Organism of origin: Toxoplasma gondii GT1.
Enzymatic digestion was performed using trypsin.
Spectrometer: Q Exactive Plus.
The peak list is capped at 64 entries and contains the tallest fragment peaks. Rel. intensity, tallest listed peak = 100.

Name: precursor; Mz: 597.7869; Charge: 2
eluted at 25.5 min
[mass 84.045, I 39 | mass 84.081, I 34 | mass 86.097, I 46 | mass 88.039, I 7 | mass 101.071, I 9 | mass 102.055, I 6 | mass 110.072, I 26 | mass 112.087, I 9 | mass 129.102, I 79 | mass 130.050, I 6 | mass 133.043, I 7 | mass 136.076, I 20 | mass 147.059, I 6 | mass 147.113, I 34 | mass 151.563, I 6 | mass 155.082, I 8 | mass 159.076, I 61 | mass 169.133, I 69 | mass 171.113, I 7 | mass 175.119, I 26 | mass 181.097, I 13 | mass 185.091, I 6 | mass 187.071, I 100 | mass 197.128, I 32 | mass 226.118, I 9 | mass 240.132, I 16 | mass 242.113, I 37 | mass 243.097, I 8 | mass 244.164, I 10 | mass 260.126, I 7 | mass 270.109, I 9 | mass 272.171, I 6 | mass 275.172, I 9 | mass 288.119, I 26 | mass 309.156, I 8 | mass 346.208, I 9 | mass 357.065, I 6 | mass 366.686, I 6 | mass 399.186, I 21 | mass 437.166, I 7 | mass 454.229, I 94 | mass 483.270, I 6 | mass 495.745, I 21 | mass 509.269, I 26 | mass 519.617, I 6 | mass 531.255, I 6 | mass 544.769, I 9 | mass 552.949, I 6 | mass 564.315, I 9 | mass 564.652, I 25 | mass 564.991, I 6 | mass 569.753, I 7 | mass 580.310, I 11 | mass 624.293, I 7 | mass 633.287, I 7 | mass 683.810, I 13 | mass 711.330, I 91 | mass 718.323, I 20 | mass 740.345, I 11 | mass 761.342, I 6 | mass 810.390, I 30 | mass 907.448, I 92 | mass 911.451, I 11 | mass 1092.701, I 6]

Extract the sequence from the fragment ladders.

The precursor ion at m/z 597.7869 carries charge 2+, so its neutral mass is 1193.559 Da.

y series (read from the C-terminus; start 19.018, water plus a proton):
y1 147.113: +128.095 = K
y2 275.172: +128.059 = Q
y3 346.208: +71.036 = A
y4 509.269: +163.061 = Y
y5 624.293: +115.024 = D
y6 711.330: +87.037 = S
y8 907.448: +196.118 = a gap, perhaps P + V
Intact peptide (MH+) less the final y ion: 287.12 = a gap, perhaps T + W

b ladder (N-terminus first), start = proton (1.007):
b(n) 187.071: +186.064 = a gap, perhaps W, or A + D, or E + G
b(n) 288.119: +101.048 = T

Putting the steps together: [186.064 Da]T[196.118 Da]SDYAQK. This is not a full sequence.

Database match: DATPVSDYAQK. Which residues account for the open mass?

Gap 186.064 -> DA (186.064)
Gap 196.118 -> PV (196.121)
Whole peptide: calculated 1193.556 Da, measured 1193.559.

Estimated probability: 0.99
What each peak is: 84.05 (imm Q-NH3), 84.08 (imm K-NH3), 88.04 (a1+), 101.07 (imm Q), 129.10 (y1-H2O+), 136.08 (imm Y), 147.11 (y1+), 159.08 (a2+), 169.13 (internal PV-CO), 187.07 (b2+), 197.13 (internal PV), 260.13 (a3+), 270.11 (b3-H2O+), 275.17 (y2+), 288.12 (b3+), 346.21 (y3+), 399.19 (internal PVSD), 437.17 (internal SDYA), 454.23 (y8++), 495.75 (y9-H2O++), 509.27 (y4+), 624.29 (y5+), 633.29 (internal PVSDYA), 711.33 (y6+), 907.45 (y8+)